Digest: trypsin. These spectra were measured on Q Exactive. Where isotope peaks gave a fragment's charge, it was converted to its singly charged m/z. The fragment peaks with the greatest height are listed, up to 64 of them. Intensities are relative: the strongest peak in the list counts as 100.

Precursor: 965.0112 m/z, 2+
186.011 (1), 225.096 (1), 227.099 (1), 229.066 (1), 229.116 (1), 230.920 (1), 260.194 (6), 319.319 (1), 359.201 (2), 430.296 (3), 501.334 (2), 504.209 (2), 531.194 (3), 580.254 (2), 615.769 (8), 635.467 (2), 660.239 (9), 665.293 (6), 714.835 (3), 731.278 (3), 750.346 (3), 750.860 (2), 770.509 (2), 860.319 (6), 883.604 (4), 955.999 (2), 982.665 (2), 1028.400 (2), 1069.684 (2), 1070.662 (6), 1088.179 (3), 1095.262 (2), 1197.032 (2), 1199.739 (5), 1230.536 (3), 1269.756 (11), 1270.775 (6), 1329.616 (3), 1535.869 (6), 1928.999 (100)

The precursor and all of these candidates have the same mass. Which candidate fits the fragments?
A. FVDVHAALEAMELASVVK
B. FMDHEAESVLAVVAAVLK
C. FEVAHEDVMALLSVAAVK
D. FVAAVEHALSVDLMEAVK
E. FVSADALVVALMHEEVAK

FMDHEAESVLAVVAAVLK, candidate B.

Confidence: 99%
Annotation:
  260.194 y(2)
  430.296 y(4)
  501.334 y(5)
  531.194 b(4)
  580.254 b(10) 2+
  615.769 b(11) 2+
  660.239 b(5)
  665.293 b(12) 2+
  714.835 b(13) 2+
  731.278 b(6)
  750.346 b(14) 2+
  770.509 y(8)
  860.319 b(7)
  883.604 y(9)
  955.999 parent-H2O 2+
  982.665 y(10)
  1028.400 b(9)-H2O
  1069.684 y(11)
  1230.536 b(11)
  1269.756 y(13)
  1329.616 b(12)
  1535.869 y(15)
  1928.999 parent